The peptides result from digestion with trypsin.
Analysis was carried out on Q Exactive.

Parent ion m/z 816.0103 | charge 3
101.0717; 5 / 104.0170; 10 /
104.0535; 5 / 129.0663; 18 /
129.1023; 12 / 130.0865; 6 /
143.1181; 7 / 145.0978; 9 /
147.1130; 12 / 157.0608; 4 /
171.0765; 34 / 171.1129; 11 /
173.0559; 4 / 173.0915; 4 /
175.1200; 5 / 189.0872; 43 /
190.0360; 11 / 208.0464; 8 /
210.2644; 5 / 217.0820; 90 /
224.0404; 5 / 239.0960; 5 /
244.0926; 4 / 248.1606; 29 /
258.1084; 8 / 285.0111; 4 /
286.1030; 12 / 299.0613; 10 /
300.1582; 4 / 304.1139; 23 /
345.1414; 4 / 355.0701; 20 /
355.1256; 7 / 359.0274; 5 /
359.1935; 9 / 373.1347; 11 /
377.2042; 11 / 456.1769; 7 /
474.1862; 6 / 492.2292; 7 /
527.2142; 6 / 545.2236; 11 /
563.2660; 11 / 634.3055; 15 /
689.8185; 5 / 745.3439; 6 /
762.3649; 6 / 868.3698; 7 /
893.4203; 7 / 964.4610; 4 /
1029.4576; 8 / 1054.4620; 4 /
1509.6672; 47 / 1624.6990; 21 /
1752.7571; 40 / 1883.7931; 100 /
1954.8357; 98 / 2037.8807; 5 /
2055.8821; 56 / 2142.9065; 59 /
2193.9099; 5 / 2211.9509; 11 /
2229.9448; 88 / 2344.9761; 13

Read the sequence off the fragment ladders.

The precursor sits at m/z 816.0103 with charge 3+, so the neutral mass is 2445.009 Da.

The y ladder begins at 19.018 (water plus a proton) and is read from the C-terminus:
y1 147.1130: +128.0952 = K
y2 248.1606: +101.0476 = T
y3 377.2042: +129.0436 = E
y4 492.2292: +115.0250 = D
y5 563.2660: +71.0368 = A
y6 634.3055: +71.0395 = A
y7 762.3649: +128.0594 = Q
y ion 1509.6672: +747.3023 = residues not identified by this step
y ion 1624.6990: +115.0318 = D
y ion 1752.7571: +128.0581 = Q
y ion 1954.8357: +202.0786 = a gap consistent with A + M, or C + V, or D + S, or T + T
y ion 2055.8821: +101.0464 = T
y ion 2142.9065: +87.0244 = S
y ion 2229.9448: +87.0383 = S
y ion 2344.9761: +115.0313 = D
Delta (MH+ - last y): 101.04 = T

For the b series, read from the N-terminus and start from a proton (1.007):
b2 217.0820: +216.0747 = a gap consistent with C + L/I, or D + T, or E + S
b3 304.1139: +87.0319 = S

Result: TDSST<gap 202.0786>QD<gap 747.3023>QAADETK, incomplete where a mass is shown.

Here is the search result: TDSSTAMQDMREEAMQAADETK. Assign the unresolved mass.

AM accounts for the 202.0786 gap (calc. 202.078).
MREEAM accounts for the 747.3023 gap (calc. 747.304).
The peptide's calculated mass is 2445.009 Da.

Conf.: confident
Assignments:
  147.1130 y(1)
  248.1606 y(2)
  377.2042 y(3)
  492.2292 y(4)
  563.2660 y(5)
  634.3055 y(6)
  762.3649 y(7)
  689.8185 y(12) 2+
  1509.6672 y(13)
  1624.6990 y(14)
  1752.7571 y(15)
  1954.8357 y(17)
  2055.8821 y(18)
  2142.9065 y(19)
  2229.9448 y(20)
  2344.9761 y(21)
  217.0820 b(2)
  304.1139 b(3)
  129.1023 y(1)-H2O
  130.0865 y(1)-NH3
  359.1935 y(3)-H2O
  745.3439 y(7)-NH3
  868.3698 y(15)-NH3 2+
  2037.8807 y(18)-H2O
  2211.9509 y(20)-H2O
  286.1030 b(3)-H2O
  373.1347 b(4)-H2O
  474.1862 b(5)-H2O
  545.2236 b(6)-H2O
  189.0872 a(2)
  145.0978 TA-CO internal
  173.0915 TA internal
  244.0926 QD internal
  258.1084 AAD internal
  101.0717 immonium Q
  104.0535 immonium M